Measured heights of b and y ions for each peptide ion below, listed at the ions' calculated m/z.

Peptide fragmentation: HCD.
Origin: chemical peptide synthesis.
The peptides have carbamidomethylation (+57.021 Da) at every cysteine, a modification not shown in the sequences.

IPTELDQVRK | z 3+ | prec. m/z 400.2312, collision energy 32
- [147.113, 28.00] y1+
- [211.144, 7.00] b2+
- [265.674, 5.00] y4++
- [303.214, 20.00] y2+
- [323.188, 8.00] y5++
- [379.730, 22.00] y6++
- [402.282, 12.00] y3+
- [441.234, 13.00] b4+
- [444.251, 21.00] y7++
- [494.775, 49.00] y8++
- [530.341, 70.02] y4+
- [543.301, 34.01] y9++
- [645.368, 85.99] y5+
- [758.452, 100.00] y6+
- [887.495, 81.98] y7+
- [988.542, 83.98] y8+

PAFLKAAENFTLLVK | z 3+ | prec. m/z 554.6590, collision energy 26
- [147.113, 16.00] y1+
- [169.097, 33.01] b2+
- [246.181, 11.00] y2+
- [314.694, 3.00] b6++
- [316.166, 11.00] b3+
- [350.213, 5.00] b7++
- [359.265, 6.00] y3+
- [360.736, 2.00] y6++
- [414.734, 7.00] b8++
- [429.250, 7.00] b4+
- [471.756, 5.00] b9++
- [472.349, 6.00] y4+
- [545.290, 4.00] b10++
- [557.345, 3.00] b5+
- [573.397, 21.00] y5+
- [595.814, 8.00] b11++
- [617.364, 21.00] y11++
- [628.382, 3.00] b6+
- [652.356, 7.00] b12++
- [673.906, 18.99] y12++
- [699.419, 3.00] b7+
- [708.898, 3.00] b13++
- [720.465, 15.00] y6+
- [747.440, 100.00] y13++
- [782.958, 74.02] y14++
- [828.461, 4.00] b8+
- [834.508, 15.00] y7+
- [942.504, 2.00] b9+
- [963.551, 8.00] y8+
- [1034.588, 8.00] y9+
- [1105.625, 12.00] y10+
- [1233.720, 2.00] y11+
- [1303.704, 2.00] b12+

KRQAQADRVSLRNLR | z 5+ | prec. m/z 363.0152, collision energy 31
- [143.105, 2.41] b2++
- [175.119, 55.42] y1+
- [242.653, 9.64] b4++
- [285.203, 3.61] b2+
- [288.203, 10.85] y2+
- [336.219, 3.61] y5++
- [338.549, 45.78] y8+++
- [376.891, 18.07] y9+++
- [379.735, 31.32] y6++
- [400.570, 100.00] y10+++
- [402.246, 19.27] y3+
- [429.269, 26.51] y7++
- [443.257, 48.19] y11+++
- [466.936, 27.71] y12+++
- [484.299, 6.02] b4+
- [509.622, 19.27] y13+++
- [627.357, 2.41] b11++

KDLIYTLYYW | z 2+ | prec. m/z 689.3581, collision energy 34
- [205.097, 100.00] y1+
- [244.129, 15.00] b2+
- [357.213, 15.00] b3+
- [368.160, 79.00] y2+
- [470.297, 16.00] b4+
- [633.361, 20.00] b5+
- [734.408, 18.01] b6+
- [847.492, 45.00] b7+
- [1010.556, 32.01] b8+
- [1173.619, 7.00] b9+

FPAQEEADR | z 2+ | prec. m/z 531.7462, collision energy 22
- [175.119, 8.00] y1+
- [245.128, 17.00] b2+
- [316.166, 5.00] b3+
- [361.183, 3.00] y3+
- [374.167, 2.00] y6++
- [409.686, 9.00] y7++
- [444.224, 3.00] b4+
- [458.212, 100.00] y8++
- [490.226, 8.00] y4+
- [619.268, 15.00] y5+
- [702.309, 2.00] b6+
- [747.327, 12.00] y6+
- [818.364, 37.99] y7+
- [888.373, 10.00] b8+
- [915.417, 9.00] y8+

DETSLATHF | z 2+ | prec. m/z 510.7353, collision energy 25
- [166.086, 17.00] y1+
- [245.077, 83.01] b2+
- [303.145, 14.00] y2+
- [346.124, 16.00] b3+
- [388.701, 8.00] y7++
- [404.193, 15.00] y3+
- [433.157, 2.00] b4+
- [475.230, 48.00] y4+
- [588.314, 35.01] y5+
- [617.278, 3.00] b6+
- [675.346, 62.01] y6+
- [776.394, 100.00] y7+

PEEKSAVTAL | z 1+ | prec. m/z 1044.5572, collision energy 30
- [227.103, 29.00] b2+
- [356.145, 56.98] b3+
- [484.240, 64.99] b4+
- [571.272, 30.00] b5+
- [642.309, 60.01] b6+
- [689.419, 10.00] y7+
- [741.378, 100.00] b7+
- [818.462, 8.00] y8+
- [842.425, 39.99] b8+
- [913.463, 47.00] b9+

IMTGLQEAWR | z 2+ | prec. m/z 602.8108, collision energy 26
- [175.119, 5.00] y1+
- [245.132, 27.00] b2+
- [346.180, 8.00] b3+
- [361.198, 5.00] y2+
- [401.714, 3.00] y6++
- [403.201, 5.00] b4+
- [432.235, 7.00] y3+
- [480.749, 26.00] y8++
- [516.285, 2.00] b5+
- [546.269, 7.00] y9++
- [561.278, 13.00] y4+
- [644.344, 1.00] b6+
- [689.337, 28.00] y5+
- [802.421, 8.00] y6+
- [859.442, 32.01] y7+
- [960.490, 100.00] y8+
- [1091.530, 12.00] y9+

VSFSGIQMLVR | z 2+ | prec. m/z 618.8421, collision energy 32
- [175.119, 13.00] y1+
- [187.108, 17.00] b2+
- [274.187, 8.00] y2+
- [334.176, 2.00] b3+
- [387.271, 10.00] y3+
- [421.208, 2.00] b4+
- [452.258, 2.00] y8++
- [478.230, 2.00] b5+
- [518.312, 18.01] y4+
- [525.792, 3.00] y9++
- [591.314, 1.00] b6+
- [646.370, 52.00] y5+
- [759.455, 18.01] y6+
- [816.476, 74.02] y7+
- [903.508, 100.00] y8+
- [1050.576, 46.00] y9+
- [1137.609, 36.01] y10+